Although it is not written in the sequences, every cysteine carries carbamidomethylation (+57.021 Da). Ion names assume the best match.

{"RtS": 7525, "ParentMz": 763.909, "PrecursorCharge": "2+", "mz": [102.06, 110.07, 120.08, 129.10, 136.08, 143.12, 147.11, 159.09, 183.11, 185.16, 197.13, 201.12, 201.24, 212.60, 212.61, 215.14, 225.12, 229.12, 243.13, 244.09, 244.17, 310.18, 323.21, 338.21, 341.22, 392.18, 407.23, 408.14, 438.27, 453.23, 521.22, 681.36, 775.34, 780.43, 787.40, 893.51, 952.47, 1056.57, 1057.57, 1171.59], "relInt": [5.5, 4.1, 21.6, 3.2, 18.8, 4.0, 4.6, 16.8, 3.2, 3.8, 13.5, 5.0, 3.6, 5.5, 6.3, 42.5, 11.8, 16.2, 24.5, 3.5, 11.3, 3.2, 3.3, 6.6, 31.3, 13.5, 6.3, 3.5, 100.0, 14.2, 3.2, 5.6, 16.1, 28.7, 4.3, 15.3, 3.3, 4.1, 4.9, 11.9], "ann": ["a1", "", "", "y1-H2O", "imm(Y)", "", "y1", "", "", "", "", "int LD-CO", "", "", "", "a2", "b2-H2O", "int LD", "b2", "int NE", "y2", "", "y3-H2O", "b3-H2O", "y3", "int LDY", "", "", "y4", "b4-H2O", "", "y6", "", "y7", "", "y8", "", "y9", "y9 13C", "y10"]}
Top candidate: ELLDYIVNEPPPK 99%
Modifications: none | Elemental formula: C71H111N15O22 | Calculated monoisotopic mass: 1525.8028 Da | Matched intensity: 76% | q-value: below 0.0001 | Neutral mass: 1525.803 Da | Termini: one end was not made by the enzyme | Order not shown by the fragments: E1-L2, N8-E9

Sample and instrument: Sample from Homo sapiens. Recorded for this sample: material: brain microvessels; extract: tryptic peptides (FASP). The sample was digested using trypsin. Acquisition: HCD on Q Exactive HF.